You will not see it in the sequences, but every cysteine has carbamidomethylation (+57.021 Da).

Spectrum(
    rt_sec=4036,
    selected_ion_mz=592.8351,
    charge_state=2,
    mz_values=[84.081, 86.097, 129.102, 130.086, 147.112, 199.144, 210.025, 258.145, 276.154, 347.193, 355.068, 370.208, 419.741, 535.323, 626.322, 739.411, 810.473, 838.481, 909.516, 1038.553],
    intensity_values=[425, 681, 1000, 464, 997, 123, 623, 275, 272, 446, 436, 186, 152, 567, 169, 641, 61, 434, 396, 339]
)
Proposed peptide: DRAPSVLVAEK
Assignment confidence: very strong
Other possibilities: none
PTMs: none | Formula: C51H89N15O17 | Calculated mass: 1183.6561 Da | Precursor error: -0.4 ppm | Bond coverage: 6 of 10 | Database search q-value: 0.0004 | Organism: Pseudomonas putida | Neutral mass: 1183.656 Da
Peak identities:
mz,ion
129.10,y1-H2O
147.11,y1
86.10,imm. L/I
739.41,b7
535.32,y10²⁺
130.09,y1-NH3
347.19,y3
838.48,b8
84.08,imm. K-NH3
909.52,b9
1038.55,b10
258.15,y2-H2O
276.15,y2
370.21,b7²⁺
626.32,b6
419.74,b8²⁺

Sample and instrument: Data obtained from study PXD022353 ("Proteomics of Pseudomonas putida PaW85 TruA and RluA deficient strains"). The biological source of the sample is Pseudomonas putida KT2440. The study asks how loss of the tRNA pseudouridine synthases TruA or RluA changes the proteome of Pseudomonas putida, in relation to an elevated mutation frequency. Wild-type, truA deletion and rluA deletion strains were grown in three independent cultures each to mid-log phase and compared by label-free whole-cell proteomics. Proteins were proteolysed with trypsin. Spectra were acquired on LTQ Orbitrap XL.